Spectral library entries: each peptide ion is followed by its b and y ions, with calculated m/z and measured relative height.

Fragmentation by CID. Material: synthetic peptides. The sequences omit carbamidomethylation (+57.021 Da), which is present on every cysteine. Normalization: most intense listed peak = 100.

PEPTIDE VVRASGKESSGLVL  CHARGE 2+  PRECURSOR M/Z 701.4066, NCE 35
231.170, 2 = y2
349.719, 1 = b7++
355.245, 10 = b3
414.240, 4 = b8++
416.742, 5 = y8++
426.282, 13 = b4
445.253, 2 = y9++
457.756, 7 = b9++
488.308, 1 = y5
501.272, 4 = b10++
513.314, 23 = b5
529.783, 5 = b11++
570.336, 15 = b6
575.340, 2 = y6
586.325, 43 = b12++
602.338, 5 = y12++
635.859, 100 = b13++
651.872, 3 = y13++
827.473, 30 = b8
889.499, 2 = y9
914.505, 10 = b9
976.531, 1 = y10
1001.537, 5 = b10
1047.568, 3 = y11
1058.559, 3 = b11
1171.643, 6 = b12

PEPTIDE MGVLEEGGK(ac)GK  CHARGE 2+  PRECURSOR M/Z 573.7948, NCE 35
189.069, 14 = b2
204.134, 6 = y2
288.138, 51 = b3
373.688, 15 = y7++
374.240, 8 = y3
401.222, 14 = b4
430.230, 5 = y8++
431.261, 13 = y4
479.764, 12 = y9++
488.283, 50 = y5
508.275, 4 = y10++
530.264, 19 = b5
617.325, 69 = y6
659.307, 15 = b6
716.328, 4 = b7
746.368, 100 = y7
773.350, 2 = b8
859.452, 86 = y8
943.455, 15 = b9
958.520, 8 = y9
1000.477, 4 = b10
1015.542, 14 = y10

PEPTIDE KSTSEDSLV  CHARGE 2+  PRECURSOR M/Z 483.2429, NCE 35
231.170, 4 = y2
317.182, 1 = b3
318.202, 1 = y3
368.161, 2 = b7++
404.214, 2 = b4
424.703, 26 = b8++
433.229, 6 = y4
533.257, 6 = b5
562.272, 1 = y5
648.284, 4 = b6
649.304, 3 = y6
735.316, 15 = b7
750.352, 1 = y7
848.400, 100 = b8

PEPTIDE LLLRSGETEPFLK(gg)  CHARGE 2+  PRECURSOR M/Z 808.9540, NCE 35
261.156, 16 = y1
374.240, 18 = y2
496.361, 5 = b4
521.308, 2 = y3
548.803, 1 = b10++
583.393, 2 = b5
618.361, 83 = y4
622.338, 3 = b11++
639.328, 2 = y10++
640.414, 3 = b6
678.880, 2 = b12++
695.870, 5 = y11++
747.404, 4 = y5
752.412, 36 = y12++
769.457, 10 = b7
848.451, 5 = y6
870.504, 9 = b8
977.494, 1 = y7
999.547, 100 = b9
1034.515, 1 = y8
1096.600, 3 = b10
1121.547, 3 = y9
1243.668, 24 = b11
1277.648, 1 = y10
1356.752, 47 = b12

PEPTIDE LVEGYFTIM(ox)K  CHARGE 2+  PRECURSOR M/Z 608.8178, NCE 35
213.160, 22 = b2
294.148, 5 = y2
342.202, 8 = b3
399.224, 3 = b4
407.232, 6 = y3
502.742, 22 = y8++
508.280, 22 = y4
552.276, 6 = y9++
562.287, 13 = b5
655.348, 30 = y5
709.356, 8 = b6
810.403, 3 = b7
818.412, 11 = y6
875.433, 41 = y7
923.487, 3 = b8
1004.476, 100 = y8
1070.523, 8 = b9
1103.544, 2 = y9

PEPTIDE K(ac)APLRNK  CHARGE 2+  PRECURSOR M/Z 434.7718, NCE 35
147.113, 1 = y1
226.647, 2 = b4++
242.150, 24 = b2
261.156, 2 = y2
265.674, 1 = y4++
304.698, 1 = b5++
314.200, 6 = y5++
339.203, 4 = b3
349.719, 3 = y6++
361.719, 1 = b6++
417.257, 17 = y3
452.287, 2 = b4
530.341, 3 = y4
608.388, 4 = b5
627.394, 100 = y5
698.431, 3 = y6
722.431, 4 = b6

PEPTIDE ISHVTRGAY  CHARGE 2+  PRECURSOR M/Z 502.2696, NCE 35
182.081, 2 = y1
338.182, 9 = b3
347.703, 1 = b6++
376.214, 2 = b7++
402.212, 100 = y7++
411.733, 21 = b8++
437.251, 11 = b4
445.728, 26 = y8++
466.241, 3 = y4
567.289, 21 = y5
666.357, 20 = y6
694.399, 1 = b6
803.416, 4 = y7
822.458, 2 = b8
890.448, 1 = y8

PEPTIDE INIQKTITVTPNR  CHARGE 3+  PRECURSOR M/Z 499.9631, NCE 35
175.119, 3 = y1
193.611, 5 = y3++
228.134, 34 = b2
244.135, 11 = y4++
289.162, 3 = y2
293.669, 8 = y5++
299.190, 1 = b5++
341.218, 17 = b3
344.193, 16 = y6++
349.713, 4 = b6++
386.215, 100 = y3
400.735, 3 = y7++
406.255, 20 = b7++
451.259, 3 = y8++
456.779, 29 = b8++
469.277, 24 = b4
487.262, 82 = y4
506.314, 9 = b9++
515.306, 6 = y9++
556.837, 32 = b10++
579.336, 31 = y10++
586.331, 49 = y5
597.372, 6 = b5
605.364, 1 = b11++
635.878, 93 = y11++
687.378, 73 = y6
692.899, 28 = y12++
698.420, 27 = b6
800.462, 3 = y7
811.504, 26 = b7
901.510, 1 = y8
912.551, 11 = b8
1011.620, 6 = b9
1112.667, 1 = b10